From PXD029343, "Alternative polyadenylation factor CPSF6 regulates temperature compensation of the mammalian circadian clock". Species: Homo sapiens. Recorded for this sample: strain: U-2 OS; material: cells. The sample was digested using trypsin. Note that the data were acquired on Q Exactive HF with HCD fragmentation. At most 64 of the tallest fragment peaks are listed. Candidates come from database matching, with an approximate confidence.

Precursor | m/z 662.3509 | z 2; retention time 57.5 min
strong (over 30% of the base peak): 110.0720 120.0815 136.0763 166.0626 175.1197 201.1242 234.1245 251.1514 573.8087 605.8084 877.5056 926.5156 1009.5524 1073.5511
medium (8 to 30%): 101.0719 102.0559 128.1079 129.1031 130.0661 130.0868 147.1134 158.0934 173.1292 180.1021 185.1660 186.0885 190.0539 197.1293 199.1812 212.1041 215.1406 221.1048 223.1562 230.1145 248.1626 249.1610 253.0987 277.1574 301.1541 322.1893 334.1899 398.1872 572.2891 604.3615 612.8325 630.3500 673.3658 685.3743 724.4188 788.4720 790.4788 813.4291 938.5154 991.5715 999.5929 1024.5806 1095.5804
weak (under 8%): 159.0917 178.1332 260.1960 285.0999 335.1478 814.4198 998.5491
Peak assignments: y1 +R at 175.1197; y2 +F at 322.1893; y4 +SY at 572.2891; y5 +I at 685.3743; y6 +Q at 813.4291; y7 +L at 926.5156; y8 +M[Oxidation] at 1073.5511; y9²⁺ +H at 605.8084; b2 +LH at 251.1514; b3 +M[Oxidation] at 398.1872; y1-NH3 at 158.0934; y8-CH4SO at 1009.5524; y9-CH4SO²⁺ at 573.8087; b3-CH4SO at 334.1899; b8-CH4SO at 938.5154; a2 at 223.1562; precursor-CH4SO²⁺ at 630.3500; imm(Q) at 101.0719; imm(H) at 110.0720; imm(F) at 120.0815; imm(Y) at 136.0763
Peptide: LHM[Oxidation]LQISYFR (confidence 0.99)
PTMs: oxidation on M3
Elemental formula: C61H94N16O15S
Precursor mass error: +5.1 ppm
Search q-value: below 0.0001
Organism: Homo sapiens